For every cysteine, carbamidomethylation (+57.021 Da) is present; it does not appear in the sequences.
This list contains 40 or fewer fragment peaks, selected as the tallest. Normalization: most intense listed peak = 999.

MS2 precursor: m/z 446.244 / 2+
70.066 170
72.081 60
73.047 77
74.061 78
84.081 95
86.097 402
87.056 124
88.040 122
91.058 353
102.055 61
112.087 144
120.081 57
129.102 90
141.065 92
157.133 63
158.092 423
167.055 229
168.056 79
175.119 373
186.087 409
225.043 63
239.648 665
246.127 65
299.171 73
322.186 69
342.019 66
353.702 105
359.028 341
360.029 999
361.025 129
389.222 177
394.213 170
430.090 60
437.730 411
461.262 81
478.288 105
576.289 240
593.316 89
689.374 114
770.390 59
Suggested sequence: NAIDFRR
Reliability: 0.99
Lower-ranked matches: none found
Elemental formula: C38H62N14O11 | Matched intensity: 46% | Stretches of unproven order: F5-R6
Ions assigned: {"175.12": "y(1)", "478.29": "y(3)", "593.32": "y(4)", "353.70": "y(5)^2", "389.22": "y(6)^2", "186.09": "b(2)", "299.17": "b(3)", "461.26": "y(3)-17", "576.29": "y(4)-17", "689.37": "y(5)-17", "87.06": "a(1)", "158.09": "a(2)", "437.73": "parent-17^2", "86.10": "immonium L/I", "88.04": "immonium D", "112.09": "immonium R-17", "120.08": "immonium F"}

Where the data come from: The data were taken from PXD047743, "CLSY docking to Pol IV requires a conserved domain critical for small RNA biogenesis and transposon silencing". The origin of the sample is Arabidopsis thaliana. Sample conditions: material: flowers, immunoprecipitated. Digestion of the proteins employed trypsin. The spectra were recorded on Q Exactive.